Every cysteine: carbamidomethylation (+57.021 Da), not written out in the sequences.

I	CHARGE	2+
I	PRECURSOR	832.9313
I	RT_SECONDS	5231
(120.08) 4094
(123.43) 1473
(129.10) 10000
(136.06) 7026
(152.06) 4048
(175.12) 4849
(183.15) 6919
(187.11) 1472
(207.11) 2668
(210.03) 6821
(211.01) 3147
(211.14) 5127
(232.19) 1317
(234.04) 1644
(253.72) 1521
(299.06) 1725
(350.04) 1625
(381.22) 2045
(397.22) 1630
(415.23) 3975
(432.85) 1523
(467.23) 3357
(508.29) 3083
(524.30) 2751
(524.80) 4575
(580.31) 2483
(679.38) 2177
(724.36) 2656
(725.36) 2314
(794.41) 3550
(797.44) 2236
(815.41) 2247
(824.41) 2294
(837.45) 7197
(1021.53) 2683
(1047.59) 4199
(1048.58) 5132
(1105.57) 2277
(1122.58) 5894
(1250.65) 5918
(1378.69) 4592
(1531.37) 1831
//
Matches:
#1 ASKQQTNIDVIYER 0.99
PTMs: none | Calculated mass: 1663.8529 Da
Fragment assignments: y1 (175.12), b4-H2O (397.22), b4 (415.23), y3 (467.23), y4 (580.31), y5 (679.38), y6 (794.41), y8 (1021.53), y9 (1122.58), y10 (1250.65), y11 (1378.69)

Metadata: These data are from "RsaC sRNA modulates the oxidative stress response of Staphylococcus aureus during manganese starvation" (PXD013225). Taxonomy: Staphylococcus aureus. The study examines how the atypical small RNA RsaC of Staphylococcus aureus controls the oxidative stress response, manganese import and nutritional immunity. Label-free proteomics compared cytoplasmic proteins of tested strains grown for 6 h in BHI or in manganese-depleted (chelex-treated) BHI with or without added MnCl2. Conditions of this sample: material: cytoplasmic proteins; method: label-free nanoLC-MS/MS. The protease here was trypsin.